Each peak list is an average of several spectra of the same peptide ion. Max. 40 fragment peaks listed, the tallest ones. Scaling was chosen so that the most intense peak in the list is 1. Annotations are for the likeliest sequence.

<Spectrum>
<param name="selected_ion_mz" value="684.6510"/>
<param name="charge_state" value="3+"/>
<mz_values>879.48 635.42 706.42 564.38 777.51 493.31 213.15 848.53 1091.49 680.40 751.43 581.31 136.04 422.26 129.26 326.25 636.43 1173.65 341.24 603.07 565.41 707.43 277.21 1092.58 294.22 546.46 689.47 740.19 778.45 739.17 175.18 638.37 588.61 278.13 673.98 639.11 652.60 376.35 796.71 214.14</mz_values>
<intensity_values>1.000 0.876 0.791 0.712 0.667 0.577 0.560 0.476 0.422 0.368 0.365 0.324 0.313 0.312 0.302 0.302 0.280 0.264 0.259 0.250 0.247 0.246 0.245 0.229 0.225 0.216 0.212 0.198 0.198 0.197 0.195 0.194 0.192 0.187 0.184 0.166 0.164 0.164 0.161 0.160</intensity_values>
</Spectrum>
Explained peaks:
* 175.18 = y1 +R
* 422.26 = y3 +SC(cam)
* 493.31 = y4 +A
* 564.38 = y5 +A
* 635.42 = y6 +A
* 706.42 = y7 +A
* 777.51 = y8 +A
* 848.53 = y9 +A
* 1173.65 = y12 +PDL
* 581.31 = b5
* 680.40 = b6 +V
* 751.43 = b7 +A
* 376.35 = b7++
* 879.48 = b8 +Q
* 1091.49 = b10 +PD
* 546.46 = b10++
* 603.07 = b11++ +L
* 638.37 = b12++ +A
* 673.98 = b13++ +A
* 689.47 = y7-NH3
* 565.41 = y5 13C
* 636.43 = y6 13C
* 707.43 = y7 13C
* 778.45 = y8 13C
* 1092.58 = b10 13C
Rank 1: DHPAC(cam)VAQPDLAAAAAASC(cam)R (confident)
PTMs: carbamidomethylation on C5 and carbamidomethylation on C19
Molecular formula: C83H134N28O29S2
Calculated monoisotopic mass: 2050.9313 Da
Share of listed intensity explained: 73%
Backbone bonds with an ion: 13 of 19

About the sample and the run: Species sampled: Zea mays. Which fragmentation method? HCD. The fragment scans are low resolution (about ±0.5 m/z).